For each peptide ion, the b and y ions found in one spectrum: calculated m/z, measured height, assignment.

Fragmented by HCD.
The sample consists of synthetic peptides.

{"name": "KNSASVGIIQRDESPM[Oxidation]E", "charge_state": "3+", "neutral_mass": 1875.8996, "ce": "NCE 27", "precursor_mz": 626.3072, "ms2": {"148.060": [240, "y1"],"243.145": [20, "b2"],"295.096": [120, "y2"],"322.672": [20, "b7 2+"],"379.214": [30, "b8 2+"],"392.149": [519, "y3"],"401.214": [10, "b4"],"435.756": [20, "b9 2+"],"479.181": [80, "y4"],"488.246": [20, "b5"],"560.751": [20, "y9 2+"],"577.836": [50, "b11 2+"],"587.315": [40, "b6"],"617.293": [20, "y10 2+"],"635.349": [70, "b12 2+"],"644.336": [140, "b7"],"699.870": [260, "b13 2+"],"743.386": [999, "b14 2+"],"757.420": [180, "b8"],"791.913": [60, "b15 2+"],"865.431": [210, "b16 2+"],"870.504": [20, "b9"],"879.351": [30, "y7"],"998.563": [10, "b10"],"1007.410": [50, "y8"],"1120.494": [30, "y9"]}}

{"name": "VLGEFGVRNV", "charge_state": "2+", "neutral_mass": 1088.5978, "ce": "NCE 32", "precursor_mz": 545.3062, "ms2": {"213.160": [160, "b2"],"270.181": [70, "b3"],"346.198": [10, "y6 2+"],"388.230": [40, "y3"],"399.224": [20, "b4"],"487.299": [20, "y4"],"544.320": [170, "y5"],"691.389": [330, "y6"],"820.431": [70, "y7"],"877.453": [999, "y8"],"990.537": [130, "y9"]}}

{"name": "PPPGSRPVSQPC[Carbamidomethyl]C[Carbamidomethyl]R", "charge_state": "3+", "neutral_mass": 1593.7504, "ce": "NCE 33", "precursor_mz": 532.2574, "ms2": {"195.113": [30, "b2"],"296.620": [10, "y4 2+"],"592.233": [50, "y4"],"652.303": [100, "y11 2+"],"700.830": [999, "y12 2+"],"749.356": [310, "y13 2+"],"1003.445": [20, "y8"]}}

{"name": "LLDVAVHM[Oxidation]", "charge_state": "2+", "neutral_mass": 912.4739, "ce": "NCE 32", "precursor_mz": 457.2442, "ms2": {"166.053": [400, "y1"],"227.175": [250, "b2"],"303.112": [999, "y2"],"342.202": [200, "b3"],"402.181": [230, "y3"],"473.218": [190, "y4"],"572.286": [180, "y5"],"687.313": [509, "y6"],"800.397": [190, "y7"]}}

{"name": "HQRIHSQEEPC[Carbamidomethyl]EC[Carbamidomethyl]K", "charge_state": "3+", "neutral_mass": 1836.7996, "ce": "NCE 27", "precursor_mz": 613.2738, "ms2": {"307.143": [666, "y2"],"573.276": [999, "b9 2+"],"693.269": [666, "y5"],"766.339": [999, "b12 2+"],"786.848": [333, "y12 2+"],"850.878": [999, "y13 2+"]}}

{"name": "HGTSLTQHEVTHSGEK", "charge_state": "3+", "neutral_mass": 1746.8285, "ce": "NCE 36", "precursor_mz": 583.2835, "ms2": {"147.113": [430, "y1"],"167.092": [100, "y3 2+"],"195.088": [999, "b2"],"276.155": [70, "y2"],"296.135": [130, "b3"],"333.177": [270, "y3"],"383.167": [290, "b4"],"420.209": [599, "y4"],"431.712": [430, "b8 2+"],"496.251": [889, "b5"],"512.246": [400, "y9 2+"],"545.767": [270, "b10 2+"],"557.268": [430, "y5"],"597.299": [340, "b6"],"658.315": [529, "y6"],"708.337": [250, "b13 2+"],"725.358": [979, "b7"],"726.857": [70, "y13 2+"],"757.384": [699, "y7"],"805.892": [330, "y15 2+"],"886.427": [929, "y8"],"1023.485": [689, "y9"]}}

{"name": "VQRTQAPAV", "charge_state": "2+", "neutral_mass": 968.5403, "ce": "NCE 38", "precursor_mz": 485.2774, "ms2": {"118.086": [137, "y1"],"189.123": [96, "y2"],"228.134": [68, "b2"],"286.176": [397, "y3"],"307.174": [96, "b5 2+"],"342.693": [55, "b6 2+"],"357.213": [27, "y4"],"384.235": [96, "b3"],"391.219": [41, "b7 2+"],"485.283": [96, "b4"],"613.342": [410, "b5"],"684.379": [999, "b6"],"742.421": [110, "y7"],"781.432": [27, "b7"],"852.469": [164, "b8"],"870.479": [82, "y8"]}}

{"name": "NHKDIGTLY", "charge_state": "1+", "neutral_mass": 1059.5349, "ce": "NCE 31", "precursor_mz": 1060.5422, "ms2": {"252.109": [999, "b2"],"295.165": [10, "y2"],"380.204": [280, "b3"],"495.231": [729, "b4"],"566.318": [20, "y5"],"608.315": [470, "b5"],"665.337": [120, "b6"],"766.384": [190, "b7"],"809.440": [270, "y7"],"879.468": [250, "b8"],"946.499": [90, "y8"]}}

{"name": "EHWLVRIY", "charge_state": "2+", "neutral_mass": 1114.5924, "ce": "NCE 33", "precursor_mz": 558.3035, "ms2": {"182.081": [90, "y1"],"267.109": [450, "b2"],"295.165": [20, "y2"],"411.224": [30, "b6 2+"],"451.266": [100, "y3"],"453.188": [140, "b3"],"467.767": [20, "b7 2+"],"493.782": [150, "y7 2+"],"550.335": [220, "y4"],"566.272": [10, "b4"],"663.419": [460, "y5"],"821.442": [10, "b6"],"849.498": [999, "y6"]}}

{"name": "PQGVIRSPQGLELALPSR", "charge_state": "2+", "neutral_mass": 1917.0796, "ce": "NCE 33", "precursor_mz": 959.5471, "ms2": {"175.119": [540, "y1"],"226.119": [449, "b2"],"283.140": [306, "b3"],"359.204": [999, "y3"],"382.208": [489, "b4"],"472.288": [336, "y4"],"495.293": [82, "b5"],"543.325": [92, "y5"],"567.325": [61, "b11 2+"],"631.846": [459, "b12 2+"],"634.354": [71, "y12 2+"],"651.394": [500, "b6"],"656.409": [836, "y6"],"688.388": [489, "b13 2+"],"712.404": [82, "y13 2+"],"723.907": [520, "b14 2+"],"738.426": [214, "b7"],"780.449": [71, "b15 2+"],"785.452": [71, "y7"],"846.991": [92, "y16 2+"],"955.557": [102, "y9"],"1133.643": [92, "b11"],"1180.668": [897, "y11"],"1262.685": [703, "b12"],"1267.700": [775, "y12"],"1446.806": [235, "b14"],"1559.890": [418, "b15"],"1743.975": [71, "b17"]}}